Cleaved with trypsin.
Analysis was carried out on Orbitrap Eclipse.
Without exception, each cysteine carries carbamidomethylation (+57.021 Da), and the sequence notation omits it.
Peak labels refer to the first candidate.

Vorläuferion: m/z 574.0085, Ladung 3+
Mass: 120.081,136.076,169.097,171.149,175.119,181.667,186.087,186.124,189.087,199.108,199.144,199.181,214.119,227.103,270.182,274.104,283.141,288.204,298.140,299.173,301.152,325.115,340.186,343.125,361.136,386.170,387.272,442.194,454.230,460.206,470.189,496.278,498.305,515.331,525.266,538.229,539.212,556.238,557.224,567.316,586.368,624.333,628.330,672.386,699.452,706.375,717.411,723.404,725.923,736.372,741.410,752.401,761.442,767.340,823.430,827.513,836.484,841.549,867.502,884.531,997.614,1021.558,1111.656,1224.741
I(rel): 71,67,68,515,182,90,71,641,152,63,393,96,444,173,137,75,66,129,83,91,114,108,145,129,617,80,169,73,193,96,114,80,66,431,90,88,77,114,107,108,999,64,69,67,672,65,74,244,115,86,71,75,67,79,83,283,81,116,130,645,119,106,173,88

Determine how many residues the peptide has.
16 amino acid residues.

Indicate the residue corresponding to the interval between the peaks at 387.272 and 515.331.
For a gap of 128.059, the match is glutamine (Q), with residue mass 128.059.

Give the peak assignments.
- y1 +R, 175.119
- y2 +L, 288.204
- y3 +V, 387.272
- y4 +Q, 515.331
- y5 +A, 586.368
- y6 +L, 699.452
- y7 +Q, 827.513
- y8 +G, 884.531
- y9 +L, 997.614
- y10 +N, 1111.656
- y11 +L, 1224.741
- y13 2+ +PE, 725.923
- y14 2+ +A, 761.442
- b2 +VV, 199.144
- b3 +A, 270.182
- b5 +PE, 496.278
- b7 +LN, 723.404
- b8 +L, 836.484
- y4-NH3, 498.305
- y8-NH3, 867.502
- y13-NH3 2+, 717.411
- b7-NH3, 706.375
- a2, 171.149
- int(AP), 169.097
- int(GQ), 186.087
- int(PE-CO), 199.108
- int(PE), 227.103
- int(APE), 298.140
- int(LGQ), 299.173
- int(PEL), 340.186
- int(PELN), 454.230
- int(PELNL), 567.316
- int(PELNLG), 624.333

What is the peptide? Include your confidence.
VVAPELNLGQLAQVLR [confident, 99%]